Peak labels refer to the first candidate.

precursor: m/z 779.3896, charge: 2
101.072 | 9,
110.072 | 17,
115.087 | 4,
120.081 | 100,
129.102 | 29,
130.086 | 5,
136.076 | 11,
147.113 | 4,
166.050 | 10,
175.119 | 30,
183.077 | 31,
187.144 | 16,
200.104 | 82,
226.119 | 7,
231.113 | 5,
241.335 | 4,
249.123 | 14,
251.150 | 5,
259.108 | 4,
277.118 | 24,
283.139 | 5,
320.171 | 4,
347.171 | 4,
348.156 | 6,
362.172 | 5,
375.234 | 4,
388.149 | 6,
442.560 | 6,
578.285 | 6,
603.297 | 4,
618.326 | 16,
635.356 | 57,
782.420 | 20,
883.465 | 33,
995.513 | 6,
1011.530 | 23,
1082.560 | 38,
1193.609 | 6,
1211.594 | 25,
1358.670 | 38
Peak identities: 120.081 -> F immonium | 200.104 -> b2 | 635.356 -> y5 | 1358.670 -> y11 | 1082.560 -> y9 | 883.465 -> y7 | 183.077 -> b2-NH3 | 175.119 -> y1 | 1211.594 -> y10 | 277.118 -> internal FE | 1011.530 -> y8 | 782.420 -> y6 | 618.326 -> y5-NH3 | 249.123 -> internal TF | 136.076 -> Y immonium | 101.072 -> Q immonium | 1193.609 -> y10-H2O | 348.156 -> internal FEA | 362.172 -> internal PYT | 231.113 -> internal TF-H2O | 347.171 -> b3 | 375.234 -> y3 | 259.108 -> internal FE-H2O
Suggested sequence: AQFEAQTFPYTVR (0.99)
Modified residues: none
Elemental formula: C72H104N18O21
Error: +1.5 ppm
Bonds covered: 9 of 12
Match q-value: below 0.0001
Protein match: Transcription-repair-coupling factor (mfd, A0A0B7H1N6)
Measured neutral mass: 1556.765 Da
Residues the ladder does not order: A1-Q2, P9-Y10, T11-V12

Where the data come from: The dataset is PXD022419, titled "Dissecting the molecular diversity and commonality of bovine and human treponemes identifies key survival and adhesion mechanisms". Sample conditions: material: cell pellet. Proteolysis was carried out with trypsin. Instrument = Q Exactive.